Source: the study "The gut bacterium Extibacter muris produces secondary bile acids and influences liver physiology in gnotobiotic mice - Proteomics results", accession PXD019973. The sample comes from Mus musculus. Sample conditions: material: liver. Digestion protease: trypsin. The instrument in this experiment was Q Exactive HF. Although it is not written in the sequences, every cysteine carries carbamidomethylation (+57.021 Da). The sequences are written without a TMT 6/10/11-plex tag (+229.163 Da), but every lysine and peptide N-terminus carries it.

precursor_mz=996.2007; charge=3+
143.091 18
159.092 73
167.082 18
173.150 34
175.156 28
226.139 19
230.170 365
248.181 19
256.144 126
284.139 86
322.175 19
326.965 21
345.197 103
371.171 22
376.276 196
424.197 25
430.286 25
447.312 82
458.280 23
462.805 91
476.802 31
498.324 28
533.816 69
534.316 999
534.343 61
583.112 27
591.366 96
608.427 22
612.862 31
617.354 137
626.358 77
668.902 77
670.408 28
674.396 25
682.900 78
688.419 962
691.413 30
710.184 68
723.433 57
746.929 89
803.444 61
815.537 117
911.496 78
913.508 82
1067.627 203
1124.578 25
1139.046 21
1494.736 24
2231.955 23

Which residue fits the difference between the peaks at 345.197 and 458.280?
The peaks are 113.083 apart, matching leucine or isoleucine (L/I) with residue mass 113.084.

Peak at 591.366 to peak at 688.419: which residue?
Gap of 97.053 observed, consistent with residue mass 97.053 for proline (P).

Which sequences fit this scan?
#1 DIKHDPSLQPWSASYDPGSAK (99%)

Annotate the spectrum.
376.276 = y1, 447.312 = y2, 534.343 = y3, 591.366 = y4, 688.419 = y5, 803.444 = y6, 1124.578 = y9, 1494.736 = y12, 345.197 = b1, 458.280 = b2, 815.537 = b3, 476.802 = b4(2+), 1067.627 = b5, 534.316 = b5(2+), 626.358 = b7(2+), 682.900 = b8(2+), 746.929 = b9(2+), 670.408 = y5-H2O, 617.354 = b7-H2O(2+), 430.286 = a2, 256.144 = PW-CO internal, 284.139 = PW internal, 371.171 = PWS internal, 723.433 = IKHD internal, 159.092 = immonium W, 230.170 = tag ion

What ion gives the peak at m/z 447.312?
What appears at m/z 447.312 is y2, namely the last 2 residues (AK), charge 1+.

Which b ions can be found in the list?
b1, b2, b3, b4, b5, b7, b8 and b9.

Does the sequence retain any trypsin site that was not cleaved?
The enzyme failed to cut after K3, giving a count of 1.